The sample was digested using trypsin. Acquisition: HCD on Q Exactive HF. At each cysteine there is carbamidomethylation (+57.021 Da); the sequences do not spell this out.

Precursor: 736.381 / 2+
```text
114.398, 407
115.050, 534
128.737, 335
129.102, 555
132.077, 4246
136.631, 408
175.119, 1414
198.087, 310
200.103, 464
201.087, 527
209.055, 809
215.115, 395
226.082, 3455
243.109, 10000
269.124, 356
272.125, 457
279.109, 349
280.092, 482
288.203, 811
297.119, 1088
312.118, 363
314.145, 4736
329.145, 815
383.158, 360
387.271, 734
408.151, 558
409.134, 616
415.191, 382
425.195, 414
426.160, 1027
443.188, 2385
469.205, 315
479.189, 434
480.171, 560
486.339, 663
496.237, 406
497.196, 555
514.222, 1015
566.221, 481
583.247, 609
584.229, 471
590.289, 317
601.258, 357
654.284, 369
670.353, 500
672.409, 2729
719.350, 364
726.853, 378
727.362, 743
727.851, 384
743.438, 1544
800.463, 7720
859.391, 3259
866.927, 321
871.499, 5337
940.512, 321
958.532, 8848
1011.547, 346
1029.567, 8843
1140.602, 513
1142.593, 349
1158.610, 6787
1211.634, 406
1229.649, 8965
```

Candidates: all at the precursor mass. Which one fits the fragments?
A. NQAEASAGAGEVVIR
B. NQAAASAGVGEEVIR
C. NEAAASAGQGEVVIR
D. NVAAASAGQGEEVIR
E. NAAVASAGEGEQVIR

NQAEASAGAGEVVIR, option A. Count the b and y ions that match: 17 for A, 7 for B, 6 for C, 3 for D and 3 for E.

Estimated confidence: 99%
Marked peaks:
y1 175.119
y2 288.203
y3 387.271
y4 486.339
y6 672.409
y7 743.438
y8 800.463
y9 871.499
y10 958.532
y11 1029.567
y12 1158.610
y13 1229.649
b2 243.109
b3 314.145
b4 443.188
b5 514.222
b6 601.258
y10-H2O 940.512
y12-H2O 1140.602
y13-H2O 1211.634
y14-H2O^2 670.353
b2-NH3 226.082
b3-NH3 297.119
b4-NH3 426.160
b5-NH3 497.196
b6-H2O 583.247
b6-NH3 584.229
b7-H2O 654.284
a2 215.115
a4 415.191
internal QA 200.103
internal AE 201.087
internal AEA 272.125
internal QAE 329.145